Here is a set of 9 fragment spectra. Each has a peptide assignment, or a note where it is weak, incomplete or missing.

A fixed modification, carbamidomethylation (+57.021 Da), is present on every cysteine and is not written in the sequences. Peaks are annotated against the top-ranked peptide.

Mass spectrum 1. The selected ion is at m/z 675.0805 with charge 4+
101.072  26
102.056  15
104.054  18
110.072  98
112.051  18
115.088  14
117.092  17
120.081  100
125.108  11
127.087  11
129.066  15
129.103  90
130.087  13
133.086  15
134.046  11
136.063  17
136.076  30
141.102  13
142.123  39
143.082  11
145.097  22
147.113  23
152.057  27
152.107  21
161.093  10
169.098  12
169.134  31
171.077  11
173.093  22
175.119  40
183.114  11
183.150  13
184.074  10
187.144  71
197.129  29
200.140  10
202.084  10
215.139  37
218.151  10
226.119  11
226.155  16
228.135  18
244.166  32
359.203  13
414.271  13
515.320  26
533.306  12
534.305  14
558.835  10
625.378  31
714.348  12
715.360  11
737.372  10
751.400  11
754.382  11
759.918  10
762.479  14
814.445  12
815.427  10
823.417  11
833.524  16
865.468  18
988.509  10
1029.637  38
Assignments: 147.113 -> y1, 244.166 -> y2, 762.479 -> y6, 833.524 -> y7, 1029.637 -> y9, 515.320 -> y9++, 558.835 -> y10++, 759.918 -> y14++, 215.139 -> b2, 129.103 -> y1-H2O, 130.087 -> y1-NH3, 226.155 -> y2-H2O, 751.400 -> y14-NH3++, 815.427 -> y15-NH3++, 197.129 -> b2-H2O, 187.144 -> a2, 101.072 -> imm. Q, 110.072 -> imm. H
Putative IDs: {"LTSSS[Phospho]DHQLQSNNSSPVAHRPKPK selected as M+2": "30%", "LTSS[Phospho]SDHQLQSNNSSPVAHRPKPK selected as M+2": "25%", "LTS[Phospho]SSDHQLQSNNSSPVAHRPKPK selected as M+2": "15%", "LTSSSDHQLQS[Phospho]NNSSPVAHRPKPK selected as M+2": "10%", "other": "20%"}
Too few site-determining ions to place the modification firmly.
Measured neutral mass: 2696.293 Da (M+2 peak)

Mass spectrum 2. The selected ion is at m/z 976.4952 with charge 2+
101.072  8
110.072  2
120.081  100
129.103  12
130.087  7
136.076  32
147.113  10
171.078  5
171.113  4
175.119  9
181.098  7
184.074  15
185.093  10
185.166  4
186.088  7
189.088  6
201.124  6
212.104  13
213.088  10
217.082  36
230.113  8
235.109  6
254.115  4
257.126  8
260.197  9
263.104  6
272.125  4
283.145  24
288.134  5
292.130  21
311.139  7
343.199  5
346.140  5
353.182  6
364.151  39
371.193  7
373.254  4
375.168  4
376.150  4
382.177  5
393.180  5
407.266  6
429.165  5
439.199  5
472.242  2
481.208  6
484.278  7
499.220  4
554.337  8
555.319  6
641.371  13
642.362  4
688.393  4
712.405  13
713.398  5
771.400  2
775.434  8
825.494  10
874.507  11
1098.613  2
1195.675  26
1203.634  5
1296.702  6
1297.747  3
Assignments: 147.113 -> y1, 260.197 -> y2, 407.266 -> y3, 554.337 -> y4, 641.371 -> y5, 712.405 -> y6, 825.494 -> y7, 1098.613 -> y10, 1195.675 -> y11, 217.082 -> b2, 364.151 -> b3, 129.103 -> y1-H2O, 130.087 -> y1-NH3, 346.140 -> b3-H2O, 189.088 -> a2, 185.093 -> PS internal, 212.104 -> QT-H2O internal, 230.113 -> QT internal, 235.109 -> SF internal, 254.115 -> PSS-H2O internal, 263.104 -> DF internal, 272.125 -> PSS internal, 283.145 -> FY-CO internal, 292.130 -> YQ internal, 311.139 -> FY internal, 371.193 -> PSSV internal, 375.168 -> YQT-H2O internal, 382.177 -> SFF internal, 393.180 -> YQT internal, 439.199 -> FYQ internal, 484.278 -> PSSVI internal, 555.319 -> PSSVIA internal, 101.072 -> imm. Q, 120.081 -> imm. F, 136.076 -> imm. Y
Putative IDs: {"TDFYQTPSSVIASFFLK selected as M+1": "95%"}
Modifications: none
Theoretical neutral mass: 1949.9775 Da
Measured neutral mass: 1950.976 Da (M+1 peak)

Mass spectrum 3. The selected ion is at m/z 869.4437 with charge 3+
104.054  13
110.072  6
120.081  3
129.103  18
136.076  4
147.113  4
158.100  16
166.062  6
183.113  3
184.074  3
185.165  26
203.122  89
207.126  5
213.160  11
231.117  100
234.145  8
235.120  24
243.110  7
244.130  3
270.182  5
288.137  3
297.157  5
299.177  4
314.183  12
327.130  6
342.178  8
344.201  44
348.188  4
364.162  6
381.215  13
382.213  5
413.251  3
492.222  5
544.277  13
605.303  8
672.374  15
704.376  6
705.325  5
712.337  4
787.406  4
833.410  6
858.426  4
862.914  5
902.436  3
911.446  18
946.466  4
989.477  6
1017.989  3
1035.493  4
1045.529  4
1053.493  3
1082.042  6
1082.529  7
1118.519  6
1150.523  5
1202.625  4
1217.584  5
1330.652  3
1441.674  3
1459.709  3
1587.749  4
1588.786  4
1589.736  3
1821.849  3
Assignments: 147.113 -> y1, 234.145 -> y2, 381.215 -> y3, 544.277 -> y4, 672.374 -> y5, 787.406 -> y6, 858.426 -> y7, 989.477 -> y8, 1118.519 -> y9, 1217.584 -> y10, 1330.652 -> y11, 1587.749 -> y13, 862.914 -> y14++, 1821.849 -> y15, 911.446 -> y15++, 1017.989 -> y18++, 1082.042 -> y20++, 231.117 -> b2, 344.201 -> b3, 129.103 -> y1-H2O, 902.436 -> y15-H2O++, 203.122 -> a2, 185.165 -> VL-CO internal, 207.126 -> PH-CO internal, 213.160 -> VL internal, 235.120 -> PH internal, 243.110 -> GAGG internal, 244.130 -> DK internal, 270.182 -> LVG internal, 364.162 -> PHE internal, 492.222 -> PHEQ internal, 605.303 -> PHEQL internal, 704.376 -> PHEQLV internal, 104.054 -> imm. M, 110.072 -> imm. H, 120.081 -> imm. F, 136.076 -> imm. Y
Putative IDs: {"MVLVGAGGVPHEQLVEMADKYFSK selected as M+1": "99%"}
Modifications: none
Theoretical neutral mass: 2604.3080 Da
Measured neutral mass: 2605.309 Da (M+1 peak)

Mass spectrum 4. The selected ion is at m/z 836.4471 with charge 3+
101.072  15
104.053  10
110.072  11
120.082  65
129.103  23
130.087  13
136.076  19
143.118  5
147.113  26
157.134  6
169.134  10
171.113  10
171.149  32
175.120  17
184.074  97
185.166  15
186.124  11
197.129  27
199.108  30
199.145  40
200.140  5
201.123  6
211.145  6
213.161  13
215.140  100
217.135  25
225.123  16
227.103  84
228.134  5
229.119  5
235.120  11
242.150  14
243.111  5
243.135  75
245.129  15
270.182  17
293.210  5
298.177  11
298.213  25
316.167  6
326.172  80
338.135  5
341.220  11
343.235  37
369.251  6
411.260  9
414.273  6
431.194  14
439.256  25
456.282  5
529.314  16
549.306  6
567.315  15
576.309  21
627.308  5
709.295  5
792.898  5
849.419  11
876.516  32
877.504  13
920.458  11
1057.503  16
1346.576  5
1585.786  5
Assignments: 147.113 -> y1, 343.235 -> y3, 529.314 -> y4, 876.516 -> y7, 243.135 -> b2, 129.103 -> y1-H2O, 130.087 -> y1-NH3, 225.123 -> b2-H2O, 215.140 -> a2, 316.167 -> PFA internal, 326.172 -> PEV internal, 341.220 -> VLQ internal, 431.194 -> PFAD internal, 439.256 -> LPEV internal, 567.315 -> PEVLQ internal, 101.072 -> imm. Q, 104.053 -> imm. M, 110.072 -> imm. H, 120.082 -> imm. F
Putative IDs: {"ELLPEVLQPFADMFPHLWPVK selected as M+1": "90%"}
Modifications: none
Theoretical neutral mass: 2505.3130 Da
Measured neutral mass: 2506.319 Da (M+1 peak)

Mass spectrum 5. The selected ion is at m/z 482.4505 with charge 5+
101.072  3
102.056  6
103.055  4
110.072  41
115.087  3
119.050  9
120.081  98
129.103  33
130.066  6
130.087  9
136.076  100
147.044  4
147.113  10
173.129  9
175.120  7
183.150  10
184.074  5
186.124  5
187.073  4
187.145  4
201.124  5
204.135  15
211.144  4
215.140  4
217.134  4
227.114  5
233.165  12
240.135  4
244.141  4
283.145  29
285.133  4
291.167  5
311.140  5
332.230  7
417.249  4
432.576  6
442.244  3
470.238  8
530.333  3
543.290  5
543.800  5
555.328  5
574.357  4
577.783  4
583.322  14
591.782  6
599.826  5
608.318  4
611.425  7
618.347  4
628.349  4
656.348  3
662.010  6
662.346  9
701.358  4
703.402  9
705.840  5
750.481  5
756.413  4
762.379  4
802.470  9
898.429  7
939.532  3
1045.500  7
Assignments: 147.113 -> y1, 204.135 -> y2, 332.230 -> y3, 574.357 -> y5, 703.402 -> y6, 802.470 -> y7, 939.532 -> y8, 543.800 -> y9++, 608.318 -> y10++, 701.358 -> y12++, 662.010 -> y17+++, 311.140 -> b2, 129.103 -> y1-H2O, 130.087 -> y1-NH3, 186.124 -> y2-H2O, 283.145 -> a2, 173.129 -> LS-CO internal, 187.073 -> GE internal, 201.124 -> LS internal, 244.141 -> SR internal, 285.133 -> FH internal, 470.238 -> SRPE internal, 102.056 -> imm. E, 110.072 -> imm. H, 120.081 -> imm. F, 136.076 -> imm. Y, 662.346 -> y17+++ isotope
Putative IDs: {"YFLSRPEIGEEFHVELEKGK selected as M+1": "99%"}
Modifications: none
Theoretical neutral mass: 2406.2220 Da
Measured neutral mass: 2407.216 Da (M+1 peak)

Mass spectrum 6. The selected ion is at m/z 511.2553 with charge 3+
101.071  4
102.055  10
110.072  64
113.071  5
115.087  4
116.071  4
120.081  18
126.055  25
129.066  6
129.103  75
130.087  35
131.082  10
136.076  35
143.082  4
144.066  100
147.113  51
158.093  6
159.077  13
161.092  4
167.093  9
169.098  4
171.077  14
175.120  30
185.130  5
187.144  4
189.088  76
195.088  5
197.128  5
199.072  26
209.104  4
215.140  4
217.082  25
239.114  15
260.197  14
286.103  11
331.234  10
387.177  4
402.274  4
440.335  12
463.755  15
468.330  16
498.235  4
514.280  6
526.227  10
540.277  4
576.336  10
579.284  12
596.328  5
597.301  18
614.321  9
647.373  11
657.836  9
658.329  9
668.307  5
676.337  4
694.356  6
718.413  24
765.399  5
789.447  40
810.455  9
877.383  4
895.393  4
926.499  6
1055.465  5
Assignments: 147.113 -> y1, 260.197 -> y2, 331.234 -> y3, 402.274 -> y4, 576.336 -> y6, 647.373 -> y7, 718.413 -> y8, 789.447 -> y9, 926.499 -> y10, 463.755 -> y10++, 514.280 -> y11++, 614.321 -> y13++, 657.836 -> y14++, 217.082 -> b2, 129.103 -> y1-H2O, 130.087 -> y1-NH3, 199.072 -> b2-H2O, 286.103 -> b3-H2O, 189.088 -> a2, 115.087 -> AA-CO internal, 131.082 -> SA-CO internal, 143.082 -> AA internal, 159.077 -> SA internal, 185.130 -> AL internal, 209.104 -> HA internal, 239.114 -> TH internal, 102.055 -> imm. E, 110.072 -> imm. H
Putative IDs: {"DTSAETHAAASSAALK selected as M+1": "99%"}
Modifications: none
Theoretical neutral mass: 1529.7322 Da
Measured neutral mass: 1530.744 Da (M+1 peak)

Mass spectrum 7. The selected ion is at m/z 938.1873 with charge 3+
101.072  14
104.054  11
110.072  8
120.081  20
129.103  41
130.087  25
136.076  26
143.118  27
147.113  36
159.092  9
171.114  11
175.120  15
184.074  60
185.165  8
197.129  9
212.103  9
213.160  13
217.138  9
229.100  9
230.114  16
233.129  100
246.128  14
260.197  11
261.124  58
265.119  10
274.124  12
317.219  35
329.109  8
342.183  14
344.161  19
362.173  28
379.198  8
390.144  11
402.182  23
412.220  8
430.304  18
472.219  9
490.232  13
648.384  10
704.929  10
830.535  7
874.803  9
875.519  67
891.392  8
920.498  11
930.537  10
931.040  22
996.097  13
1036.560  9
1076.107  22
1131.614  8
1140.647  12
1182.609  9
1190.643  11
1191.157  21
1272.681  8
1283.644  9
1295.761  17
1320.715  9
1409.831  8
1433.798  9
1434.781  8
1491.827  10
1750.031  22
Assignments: 147.113 -> y1, 260.197 -> y2, 317.219 -> y3, 430.304 -> y4, 830.535 -> y8, 1295.761 -> y12, 648.384 -> y12++, 704.929 -> y13++, 1750.031 -> y16, 875.519 -> y16++, 996.097 -> y18++, 1076.107 -> y19++, 1320.715 -> y23++, 171.114 -> b2, 129.103 -> y1-H2O, 130.087 -> y1-NH3, 930.537 -> y17-H2O++, 931.040 -> y17-NH3++, 1131.614 -> y20-NH3++, 1182.609 -> b21-NH3++, 143.118 -> a2, 342.183 -> PMI internal, 344.161 -> PYT-H2O internal, 362.173 -> PYT internal, 390.144 -> TQC internal, 402.182 -> QCL internal, 490.232 -> PYTQ internal, 101.072 -> imm. Q, 104.054 -> imm. M, 136.076 -> imm. Y
Putative IDs: {"GIPYTQCLQPMILPRPDLSSLLGIK selected as M+2": "90%", "GIPYTQ[Deamidated]CLQPMILPRPDLSSLLGIK selected as M+1": "5%"}
Either deamidation, or the instrument picked a heavier isotope.
Modifications: only the fixed ones
Theoretical neutral mass: 2809.5234 Da
Measured neutral mass: 2811.540 Da (M+2 peak)

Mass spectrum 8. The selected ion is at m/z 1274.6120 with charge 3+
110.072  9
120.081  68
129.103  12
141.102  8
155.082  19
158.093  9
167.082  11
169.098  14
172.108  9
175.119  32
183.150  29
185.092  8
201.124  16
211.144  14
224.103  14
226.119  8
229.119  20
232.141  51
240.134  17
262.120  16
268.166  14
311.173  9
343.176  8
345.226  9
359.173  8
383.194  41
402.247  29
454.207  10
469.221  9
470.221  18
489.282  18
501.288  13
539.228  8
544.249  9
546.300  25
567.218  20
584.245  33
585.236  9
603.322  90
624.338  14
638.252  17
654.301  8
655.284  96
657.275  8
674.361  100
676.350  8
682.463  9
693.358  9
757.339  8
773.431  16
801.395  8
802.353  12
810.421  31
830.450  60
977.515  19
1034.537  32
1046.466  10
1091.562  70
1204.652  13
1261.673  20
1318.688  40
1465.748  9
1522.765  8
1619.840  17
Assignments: 175.119 -> y1, 232.141 -> y2, 345.226 -> y3, 402.247 -> y4, 489.282 -> y5, 546.300 -> y6, 603.322 -> y7, 674.361 -> y8, 773.431 -> y9, 830.450 -> y10, 977.515 -> y11, 1034.537 -> y12, 1091.562 -> y13, 1204.652 -> y14, 1261.673 -> y15, 1318.688 -> y16, 1465.748 -> y17, 1522.765 -> y18, 1619.840 -> y19, 810.421 -> y19++, 226.119 -> b2, 158.093 -> y1-NH3, 469.221 -> b4-H2O, 584.245 -> b5-NH3, 654.301 -> b6-H2O, 655.284 -> b6-NH3, 802.353 -> b7-NH3, 1046.466 -> b10-H2O, 155.082 -> PG internal, 167.082 -> SP-H2O internal, 183.150 -> PI-CO internal, 185.092 -> SP internal, 201.124 -> SI internal, 211.144 -> PI internal, 229.119 -> DL internal, 262.120 -> FN internal, 268.166 -> PIG internal, 359.173 -> PFN internal, 383.194 -> PIGD internal, 544.249 -> PFNNA internal, 624.338 -> PIGDLQ internal, 120.081 -> imm. F
Putative IDs: {"QPFNNAFGTSIFS[Phospho]PIGDLQSPGFGGLGGFGVAGGSGLGR selected as M+1": "45%", "QPFNNAFGTS[Phospho]IFSPIGDLQSPGFGGLGGFGVAGGSGLGR selected as M+1": "25%", "QPFNNAFGT[Phospho]SIFSPIGDLQSPGFGGLGGFGVAGGSGLGR selected as M+1": "20%", "QPFNNAFGTSIFSPIGDLQS[Phospho]PGFGGLGGFGVAGGSGLGR selected as M+1": "5%"}
Too few site-determining ions to place the modification firmly.
Measured neutral mass: 3820.814 Da (M+1 peak)

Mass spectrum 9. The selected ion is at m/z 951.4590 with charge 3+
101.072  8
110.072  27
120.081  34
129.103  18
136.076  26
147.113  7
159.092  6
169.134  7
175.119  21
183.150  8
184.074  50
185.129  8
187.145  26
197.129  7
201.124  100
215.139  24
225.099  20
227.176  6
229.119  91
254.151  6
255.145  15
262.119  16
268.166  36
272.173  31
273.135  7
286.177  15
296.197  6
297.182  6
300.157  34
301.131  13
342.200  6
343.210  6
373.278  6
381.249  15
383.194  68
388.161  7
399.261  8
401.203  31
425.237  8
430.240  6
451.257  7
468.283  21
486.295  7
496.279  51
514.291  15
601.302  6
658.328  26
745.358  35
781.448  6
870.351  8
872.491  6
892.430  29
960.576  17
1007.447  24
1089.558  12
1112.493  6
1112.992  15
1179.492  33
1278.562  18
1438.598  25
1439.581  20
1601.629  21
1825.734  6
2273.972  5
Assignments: 175.119 -> y1, 272.173 -> y2, 343.210 -> y3, 430.240 -> y4, 601.302 -> y6, 658.328 -> y7, 745.358 -> y8, 892.430 -> y9, 1007.447 -> y10, 1179.492 -> y12, 1278.562 -> y13, 1438.598 -> y14, 1825.734 -> y17, 1112.493 -> y21++, 229.119 -> b2, 300.157 -> b3, 401.203 -> b4, 514.291 -> b5, 255.145 -> y2-NH3, 383.194 -> b4-H2O, 496.279 -> b5-H2O, 781.448 -> b8-H2O, 201.124 -> a2, 486.295 -> a5, 185.129 -> LA internal, 187.145 -> TL-CO internal, 197.129 -> TL-H2O internal, 215.139 -> TL internal, 225.099 -> SH internal, 227.176 -> LI internal, 268.166 -> LAT-H2O internal, 273.135 -> HY-CO internal, 286.177 -> LAT internal, 301.131 -> HY internal, 388.161 -> SHY internal, 399.261 -> LATL internal, 110.072 -> imm. H, 120.081 -> imm. F, 136.076 -> imm. Y, 1112.992 -> y21++ isotope
Putative IDs: {"DLATLIATILSHYCVGDDFSGGNSAPR selected as M+2": "99%"}
Modifications: only the fixed ones
Theoretical neutral mass: 2849.3654 Da
Measured neutral mass: 2851.355 Da (M+2 peak)

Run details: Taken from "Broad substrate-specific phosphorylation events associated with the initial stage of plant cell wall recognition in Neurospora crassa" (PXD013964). The material is from Neurospora crassa. Proteolysis: trypsin. Instrument | Q Exactive.